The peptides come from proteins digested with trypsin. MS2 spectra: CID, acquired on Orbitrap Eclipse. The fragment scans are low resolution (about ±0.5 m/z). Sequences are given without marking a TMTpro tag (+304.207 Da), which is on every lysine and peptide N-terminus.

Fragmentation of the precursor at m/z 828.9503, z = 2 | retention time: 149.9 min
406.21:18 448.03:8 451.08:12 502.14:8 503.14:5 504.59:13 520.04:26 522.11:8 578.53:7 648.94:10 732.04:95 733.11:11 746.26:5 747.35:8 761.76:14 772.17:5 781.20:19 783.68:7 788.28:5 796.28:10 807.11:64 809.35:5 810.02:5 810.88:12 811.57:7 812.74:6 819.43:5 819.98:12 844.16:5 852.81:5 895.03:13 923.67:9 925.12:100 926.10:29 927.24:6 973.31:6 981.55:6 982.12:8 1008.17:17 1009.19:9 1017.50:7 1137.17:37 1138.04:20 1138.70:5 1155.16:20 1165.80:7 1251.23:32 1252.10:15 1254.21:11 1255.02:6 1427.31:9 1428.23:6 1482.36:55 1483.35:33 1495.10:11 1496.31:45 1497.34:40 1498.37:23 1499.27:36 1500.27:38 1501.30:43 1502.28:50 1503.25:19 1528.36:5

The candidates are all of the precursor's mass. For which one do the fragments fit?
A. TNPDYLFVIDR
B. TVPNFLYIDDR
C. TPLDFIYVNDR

A, TNPDYLFVIDR. How many b and y ions does each candidate match? 13 for A, 3 for B and 6 for C.

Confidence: 99%
Matched peaks: [(520.04, "b2+"), (648.94, "y5+"), (732.04, "b4+"), (733.11, "b4+ M+1"), (895.03, "b5+"), (925.12, "y7+"), (926.10, "y7+ M+1"), (1008.17, "b6+"), (1009.19, "b6+ M+1"), (1137.17, "y9+"), (1138.04, "y9+ M+1"), (1155.16, "b7+"), (1251.23, "y10+"), (1252.10, "y10+ M+1"), (1254.21, "b8+"), (1255.02, "b8+ M+1"), (1482.36, "b10+"), (1483.35, "b10+ M+1")]